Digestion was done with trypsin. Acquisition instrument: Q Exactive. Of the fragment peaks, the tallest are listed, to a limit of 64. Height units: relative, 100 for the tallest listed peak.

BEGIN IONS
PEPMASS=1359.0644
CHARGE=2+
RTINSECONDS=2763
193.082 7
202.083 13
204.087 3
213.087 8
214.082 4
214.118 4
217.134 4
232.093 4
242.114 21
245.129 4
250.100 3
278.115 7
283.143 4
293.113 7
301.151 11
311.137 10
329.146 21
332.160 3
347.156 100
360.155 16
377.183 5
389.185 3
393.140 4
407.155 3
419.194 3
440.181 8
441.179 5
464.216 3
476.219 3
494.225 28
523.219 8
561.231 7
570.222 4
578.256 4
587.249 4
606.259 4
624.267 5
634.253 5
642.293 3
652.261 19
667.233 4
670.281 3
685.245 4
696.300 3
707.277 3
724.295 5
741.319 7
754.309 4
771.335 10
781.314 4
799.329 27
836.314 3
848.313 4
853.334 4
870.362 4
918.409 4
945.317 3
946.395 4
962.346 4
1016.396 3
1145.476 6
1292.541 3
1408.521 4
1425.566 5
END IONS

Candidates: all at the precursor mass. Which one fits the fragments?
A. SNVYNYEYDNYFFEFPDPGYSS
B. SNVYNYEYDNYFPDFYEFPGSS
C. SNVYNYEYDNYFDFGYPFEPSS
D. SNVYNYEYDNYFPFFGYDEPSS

Candidate B. Compare the matched b and y ions: 10 for A, 12 for B, 10 for C and 10 for D.

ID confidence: probable, 90%
Peak assignments: [(193.082, "y2"), (202.083, "b2"), (213.087, "int PD"), (214.118, "int NV"), (217.134, "int FP-CO"), (232.093, "y3-H2O"), (242.114, "int PGS"), (245.129, "int FP"), (278.115, "int YN"), (283.143, "b3-H2O"), (293.113, "int YE"), (301.151, "b3"), (311.137, "int YF"), (329.146, "y4-H2O"), (347.156, "y4"), (360.155, "int FPD"), (377.183, "int NVY"), (389.185, "int FPGS"), (393.140, "int YDN"), (407.155, "int NYE"), (440.181, "int FYE"), (441.179, "int YNY"), (464.216, "b4"), (476.219, "y5-H2O"), (494.225, "y5"), (523.219, "int YFPD"), (561.231, "b5-NH3"), (570.222, "int YNYE"), (578.256, "b5"), (587.249, "int FYEF"), (652.261, "int PDFYE"), (724.295, "b6-NH3"), (741.319, "b6"), (799.329, "int PDFYEF"), (853.334, "b7-NH3"), (870.362, "b7"), (1016.396, "b8-NH3"), (1145.476, "y10"), (1292.541, "y11"), (1408.521, "b11-NH3"), (1425.566, "b11")]